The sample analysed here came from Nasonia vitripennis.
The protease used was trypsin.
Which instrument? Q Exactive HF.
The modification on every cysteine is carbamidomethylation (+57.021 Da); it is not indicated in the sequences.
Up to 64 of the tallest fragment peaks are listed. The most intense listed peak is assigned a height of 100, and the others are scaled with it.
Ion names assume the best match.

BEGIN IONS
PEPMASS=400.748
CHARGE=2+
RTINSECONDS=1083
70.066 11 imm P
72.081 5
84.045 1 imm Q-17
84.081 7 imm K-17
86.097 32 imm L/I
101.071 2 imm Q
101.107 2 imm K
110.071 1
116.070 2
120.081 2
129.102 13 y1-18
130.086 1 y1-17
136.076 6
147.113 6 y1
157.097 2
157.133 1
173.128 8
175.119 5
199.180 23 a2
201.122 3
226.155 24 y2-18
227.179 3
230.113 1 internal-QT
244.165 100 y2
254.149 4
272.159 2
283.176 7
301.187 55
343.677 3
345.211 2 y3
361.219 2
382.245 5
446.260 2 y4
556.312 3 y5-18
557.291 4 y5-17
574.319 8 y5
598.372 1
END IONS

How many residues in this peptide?
It has 7 residues.

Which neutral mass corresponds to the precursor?
799.481 Da, found by subtracting 1.00728 from the m/z and multiplying the difference by 2.

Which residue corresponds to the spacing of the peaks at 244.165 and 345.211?
It works out to 101.046, which fits threonine (T) (residue mass 101.048).

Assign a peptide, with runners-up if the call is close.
{"LIQTTPK": 0.99}

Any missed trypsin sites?
No missed cleavages.

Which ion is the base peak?
m/z: 244.165 | Ion: y2 | Description: the last 2 residues (PK), charge 1+